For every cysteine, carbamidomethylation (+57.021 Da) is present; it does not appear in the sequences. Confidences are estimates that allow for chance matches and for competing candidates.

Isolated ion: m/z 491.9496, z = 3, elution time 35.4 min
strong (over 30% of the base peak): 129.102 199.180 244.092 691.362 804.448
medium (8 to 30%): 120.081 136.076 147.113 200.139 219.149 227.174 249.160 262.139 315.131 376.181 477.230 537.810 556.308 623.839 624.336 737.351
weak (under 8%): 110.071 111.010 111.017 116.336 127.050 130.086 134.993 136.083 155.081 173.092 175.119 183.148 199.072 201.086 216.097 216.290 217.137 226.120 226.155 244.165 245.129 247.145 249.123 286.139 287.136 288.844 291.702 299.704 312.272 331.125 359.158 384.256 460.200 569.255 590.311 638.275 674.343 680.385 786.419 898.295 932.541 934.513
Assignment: [Acetyl]-TGKVNKITITNDK
How sure: 90%
Close rivals: nothing close
Formula: C63H112N18O22
Error: +4.8 ppm
Intensity explained: 37%
Bond coverage: 9 of 12
Protein: Heat shock 70 kDa protein 1-like (HSPA1L, P34931)
Location: 497-509
Precursor neutral mass: 1472.827 Da
Ion assignments: 129.102 (y1-H2O) | 130.086 (y1-NH3) | 147.113 (y1) | 173.092 (a2) | 201.086 (b2) | 262.139 (y2) | 331.125 (int TND) | 359.158 (y3-NH3) | 376.181 (y3) | 460.200 (y4-NH3) | 477.230 (y4) | 590.311 (y5) | 691.362 (y6) | 804.448 (y7) | 932.541 (y8)

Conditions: Origin (species): Homo sapiens. Fragmentation used: HCD.